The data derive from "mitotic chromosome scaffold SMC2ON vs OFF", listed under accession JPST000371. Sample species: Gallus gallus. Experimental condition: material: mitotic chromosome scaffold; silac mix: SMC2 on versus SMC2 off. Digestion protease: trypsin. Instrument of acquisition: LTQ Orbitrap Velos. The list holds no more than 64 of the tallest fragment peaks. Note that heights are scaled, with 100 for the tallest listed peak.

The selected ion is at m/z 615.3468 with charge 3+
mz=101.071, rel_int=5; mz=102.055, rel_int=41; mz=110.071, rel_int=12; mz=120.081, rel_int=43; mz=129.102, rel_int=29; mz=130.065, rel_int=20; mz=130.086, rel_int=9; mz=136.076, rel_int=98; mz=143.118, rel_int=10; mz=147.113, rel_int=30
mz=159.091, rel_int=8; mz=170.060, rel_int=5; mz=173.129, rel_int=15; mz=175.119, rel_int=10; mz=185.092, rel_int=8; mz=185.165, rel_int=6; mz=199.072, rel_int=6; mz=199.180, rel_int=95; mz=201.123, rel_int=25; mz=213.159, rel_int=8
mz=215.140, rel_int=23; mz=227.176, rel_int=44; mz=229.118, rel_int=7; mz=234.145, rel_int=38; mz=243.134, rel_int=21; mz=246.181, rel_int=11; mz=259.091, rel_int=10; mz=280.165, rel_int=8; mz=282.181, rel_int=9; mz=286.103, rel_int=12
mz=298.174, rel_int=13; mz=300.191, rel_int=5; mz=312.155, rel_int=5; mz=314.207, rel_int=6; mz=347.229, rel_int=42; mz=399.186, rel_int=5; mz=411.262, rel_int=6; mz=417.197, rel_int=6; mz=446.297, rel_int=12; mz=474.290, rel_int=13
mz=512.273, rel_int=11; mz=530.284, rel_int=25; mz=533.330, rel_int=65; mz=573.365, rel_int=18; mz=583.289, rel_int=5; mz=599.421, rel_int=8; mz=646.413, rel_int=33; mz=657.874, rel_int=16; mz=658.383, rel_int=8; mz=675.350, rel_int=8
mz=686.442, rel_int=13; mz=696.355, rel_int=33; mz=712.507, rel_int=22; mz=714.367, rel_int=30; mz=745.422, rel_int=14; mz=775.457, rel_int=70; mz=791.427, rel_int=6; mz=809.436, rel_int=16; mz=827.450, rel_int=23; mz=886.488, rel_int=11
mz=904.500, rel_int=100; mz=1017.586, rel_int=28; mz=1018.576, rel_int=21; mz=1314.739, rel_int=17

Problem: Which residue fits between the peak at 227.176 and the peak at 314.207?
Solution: gap=87.031; residue=serine (S); residue mass=87.032

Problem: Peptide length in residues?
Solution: Residue count: 17.

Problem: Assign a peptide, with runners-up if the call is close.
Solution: IISSEPSLLEEISVLSK
How sure: 99%

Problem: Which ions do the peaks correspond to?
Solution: 147.11 y1 +K, 234.15 y2 +S, 347.23 y3 +L, 446.30 y4 +V, 533.33 y5 +S, 646.41 y6 +I, 775.46 y7 +E, 904.50 y8 +E, 1017.59 y9 +L, 1314.74 y12 +PSL, 657.87 y12(2+), 809.44 y15(2+) +SSE, 227.18 b2 +II, 314.21 b3 +S, 530.28 b5 +SE, 714.37 b7 +PS, 827.45 b8 +L, 129.10 y1-H2O, 130.09 y1-NH3, 215.14 y4-NH3(2+), 886.49 y8-H2O, 512.27 b5-H2O, 696.36 b7-H2O, 199.18 a2, 173.13 internal IS-CO, 185.09 internal PS, 185.17 internal VL-CO, 201.12 internal IS, 213.16 internal VL, 243.13 internal LE, 259.09 internal EE, 280.17 internal PSL-H2O, 282.18 internal ISV-H2O, 298.17 internal PSL, 300.19 internal ISV, 411.26 internal PSLL, 417.20 internal ISSE, 102.06 E immonium

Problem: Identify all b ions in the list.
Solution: b2, b3, b5, b7 and b8.

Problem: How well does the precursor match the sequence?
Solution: The deviation from the calculated m/z of 615.3469 is -0.2 ppm.

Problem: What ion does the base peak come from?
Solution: m/z 904.500: y8, the last 8 residues (EEISVLSK), charge 1+.

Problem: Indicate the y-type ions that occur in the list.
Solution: y1, y2, y3, y4, y5, y6, y7, y8, y9, y12 and y15.